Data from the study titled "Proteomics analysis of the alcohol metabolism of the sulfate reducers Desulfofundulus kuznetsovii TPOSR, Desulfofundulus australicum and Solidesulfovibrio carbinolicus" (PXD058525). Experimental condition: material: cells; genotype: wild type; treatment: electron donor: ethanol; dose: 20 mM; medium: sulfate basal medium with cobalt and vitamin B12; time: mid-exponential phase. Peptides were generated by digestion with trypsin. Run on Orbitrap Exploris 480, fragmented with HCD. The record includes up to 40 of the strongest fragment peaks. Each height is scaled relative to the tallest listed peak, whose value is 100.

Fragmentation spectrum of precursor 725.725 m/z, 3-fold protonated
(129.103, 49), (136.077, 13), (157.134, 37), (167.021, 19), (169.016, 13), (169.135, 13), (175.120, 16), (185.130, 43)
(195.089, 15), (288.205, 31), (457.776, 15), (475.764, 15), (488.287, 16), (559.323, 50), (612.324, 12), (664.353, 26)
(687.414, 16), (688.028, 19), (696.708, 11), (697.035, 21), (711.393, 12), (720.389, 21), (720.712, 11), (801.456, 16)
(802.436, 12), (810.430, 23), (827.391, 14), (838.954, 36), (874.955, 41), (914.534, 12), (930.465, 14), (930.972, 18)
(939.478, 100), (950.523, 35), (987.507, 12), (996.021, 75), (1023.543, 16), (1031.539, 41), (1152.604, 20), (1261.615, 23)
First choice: LAIEEAERAYDLNKAAELR
Est. probability: 0.99
PTMs: none; Calculated monoisotopic mass: 2174.1331 Da; Observed mass: 2174.153 Da; Residues whose order the peaks leave open: A6-D11, A16-E17
Ion assignments: 175.120 y1 +R, 288.205 y2 +L, 488.287 y4 +AE, 559.323 y5 +A, 687.414 y6 +K, 801.456 y7 +N, 457.776 y8²⁺ +L, 810.430 y14²⁺, 874.955 y15²⁺ +E, 939.478 y16²⁺ +E, 996.021 y17²⁺ +I, 664.353 y17³⁺, 1031.539 y18²⁺ +A, 688.028 y18³⁺, 185.130 b2 +LA, 1261.615 b11, 930.465 y16-H2O²⁺, 930.972 y16-NH3²⁺, 987.507 y17-NH3²⁺, 157.134 a2, 136.077 Imm-Y